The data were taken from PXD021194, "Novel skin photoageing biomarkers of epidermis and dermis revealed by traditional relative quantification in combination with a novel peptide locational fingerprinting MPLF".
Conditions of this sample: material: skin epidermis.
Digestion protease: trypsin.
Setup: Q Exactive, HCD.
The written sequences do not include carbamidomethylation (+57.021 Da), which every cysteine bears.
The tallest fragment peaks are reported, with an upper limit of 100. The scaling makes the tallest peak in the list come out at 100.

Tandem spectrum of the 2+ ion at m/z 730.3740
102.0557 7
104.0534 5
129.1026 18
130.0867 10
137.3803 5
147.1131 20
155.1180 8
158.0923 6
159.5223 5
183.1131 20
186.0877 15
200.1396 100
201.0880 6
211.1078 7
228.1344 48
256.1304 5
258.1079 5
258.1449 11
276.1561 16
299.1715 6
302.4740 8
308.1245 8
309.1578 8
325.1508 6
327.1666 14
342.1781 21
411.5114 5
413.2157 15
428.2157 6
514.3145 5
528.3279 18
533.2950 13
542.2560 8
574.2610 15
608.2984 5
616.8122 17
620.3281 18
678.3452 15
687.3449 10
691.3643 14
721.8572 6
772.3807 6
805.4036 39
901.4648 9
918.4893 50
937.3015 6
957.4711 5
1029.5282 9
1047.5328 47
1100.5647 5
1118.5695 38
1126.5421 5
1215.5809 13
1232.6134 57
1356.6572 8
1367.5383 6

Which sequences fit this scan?
NLNAELNASKEEK (secure, 99%)

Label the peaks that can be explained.
147.11 -> y1, 276.16 -> y2, 533.30 -> y4, 620.33 -> y5, 691.36 -> y6, 805.40 -> y7, 918.49 -> y8, 1047.53 -> y9, 1118.57 -> y10, 1232.61 -> y11, 616.81 -> y11++, 228.13 -> b2, 342.18 -> b3, 413.22 -> b4, 542.26 -> b5, 129.10 -> y1-H2O, 130.09 -> y1-NH3, 258.14 -> y2-H2O, 901.46 -> y8-NH3, 1029.53 -> y9-H2O, 1100.56 -> y10-H2O, 1215.58 -> y11-NH3, 608.30 -> y11-NH3++, 211.11 -> b2-NH3, 325.15 -> b3-NH3, 200.14 -> a2, 721.86 -> parent-NH3++, 158.09 -> NA-CO internal, 186.09 -> NA internal, 201.09 -> AE internal, 299.17 -> LNA internal, 428.22 -> LNAE internal, 102.06 -> immonium E

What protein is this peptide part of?
Isoform 3 of Dystonin (DST, Q03001-3), residues 1683 to 1695.

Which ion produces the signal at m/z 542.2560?
It is b5 at m/z 542.2560: the first 5 residues (NLNAE), charge 1+.

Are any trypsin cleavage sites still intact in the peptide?
Yes, 1: after K10.

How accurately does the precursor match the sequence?
We calculate m/z 730.3730, so the error is +1.4 ppm.